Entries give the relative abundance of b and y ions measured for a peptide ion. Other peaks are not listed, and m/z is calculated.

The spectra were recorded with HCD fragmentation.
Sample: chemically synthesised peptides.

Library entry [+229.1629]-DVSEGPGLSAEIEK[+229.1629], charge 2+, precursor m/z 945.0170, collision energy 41
345.197 / 100 "b1";
376.276 / 35 "y1";
444.266 / 29 "b2";
505.318 / 18 "y2";
531.298 / 25 "b3";
618.402 / 12 "y3";
660.340 / 22 "b4";
717.362 / 17 "b5";
747.445 / 5 "y4";
814.414 / 2 "b6";
818.482 / 5 "y5";
871.436 / 12 "b7";
905.514 / 7 "y6";
984.520 / 4 "b8";
1018.598 / 1 "y7";
1071.552 / 4 "b9";
1075.620 / 1 "y8";
1142.589 / 2 "b10";
1172.672 / 3 "y9";
1229.694 / 3 "y10";
1271.632 / 3 "b11"

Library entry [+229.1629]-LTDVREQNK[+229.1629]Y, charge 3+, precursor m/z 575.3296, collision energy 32
343.254 / 2 "b1";
539.339 / 2 "y2";
559.329 / 48 "b3";
583.330 / 100 "y7++";
653.382 / 2 "y3";
658.397 / 2 "b4";
691.367 / 2 "y9++";
781.441 / 1 "y4";
910.483 / 2 "y5"

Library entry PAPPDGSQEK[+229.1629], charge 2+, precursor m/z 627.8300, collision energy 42
169.097 / 26 "b2";
376.276 / 38 "y1";
495.259 / 55 "y7++";
505.318 / 32 "y2";
543.785 / 100 "y8++";
633.377 / 16 "y3";
720.409 / 12 "y4";
777.430 / 46 "y5";
892.457 / 40 "y6";
989.510 / 36 "y7"

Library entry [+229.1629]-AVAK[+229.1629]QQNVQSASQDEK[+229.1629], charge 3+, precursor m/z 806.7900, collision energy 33
301.207 / 26 "b1";
376.276 / 37 "y1";
400.276 / 21 "b2";
414.789 / 17 "b4++";
471.313 / 11 "b3";
478.818 / 23 "b5++";
505.318 / 80 "y2";
542.848 / 36 "b6++";
561.285 / 3 "y8++";
599.869 / 100 "b7++";
620.345 / 28 "y3";
649.403 / 82 "b8++";
713.433 / 98 "b9++";
748.404 / 22 "y4";
756.949 / 52 "b10++";
792.467 / 46 "b11++";
828.571 / 5 "b4";
835.436 / 48 "y5";
835.983 / 22 "b12++";
900.012 / 8 "b13++";
906.473 / 26 "y6";
956.629 / 6 "b5";
957.526 / 45 "b14++";
974.529 / 9 "y13++";
993.505 / 41 "y7";
1010.047 / 11 "y14++";
1022.047 / 8 "b15++";
1059.581 / 10 "y15++";
1084.688 / 3 "b6";
1121.564 / 26 "y8";
1198.731 / 5 "b7";
1220.632 / 7 "y9";
1297.799 / 4 "b8";
1334.675 / 4 "y10";
1425.858 / 2 "b9"

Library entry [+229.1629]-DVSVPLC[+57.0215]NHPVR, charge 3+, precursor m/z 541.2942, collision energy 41
175.119 / 54 "y1";
254.653 / 4 "y4++";
274.187 / 4 "y2";
345.197 / 27 "b1";
371.240 / 48 "y3";
391.690 / 4 "y6++";
444.266 / 34 "b2";
448.232 / 3 "y7++";
496.758 / 4 "y8++";
508.299 / 13 "y4";
531.298 / 100 "b3";
622.342 / 17 "y5";
630.366 / 69 "b4";
782.373 / 38 "y6";
840.503 / 6 "b6";
895.457 / 15 "y7";
992.509 / 27 "y8";
1114.576 / 3 "b8"

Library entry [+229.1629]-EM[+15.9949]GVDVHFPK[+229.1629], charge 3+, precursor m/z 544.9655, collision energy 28
237.168 / 2 "y2++";
310.702 / 3 "y3++";
376.276 / 7 "y1";
379.232 / 12 "y4++";
428.766 / 26 "y5++";
473.328 / 100 "y2";
507.250 / 74 "b7++";
580.784 / 30 "b8++";
620.397 / 28 "y3";
662.338 / 1 "b4";
757.456 / 2 "y4";
777.365 / 26 "b5";
876.433 / 19 "b6";
1013.492 / 2 "b7"

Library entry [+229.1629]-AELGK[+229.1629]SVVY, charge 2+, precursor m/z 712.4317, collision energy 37
182.081 / 2 "y1";
281.150 / 2 "y2";
301.207 / 25 "b1";
430.250 / 55 "b2";
479.310 / 23 "b5++";
522.826 / 86 "b6++";
543.334 / 25 "b3";
572.361 / 100 "b7++";
600.355 / 15 "b4";
621.895 / 61 "b8++";
824.508 / 8 "y5";
881.529 / 27 "y6";
957.613 / 10 "b5";
994.613 / 20 "y7";
1044.645 / 3 "b6";
1123.656 / 14 "y8"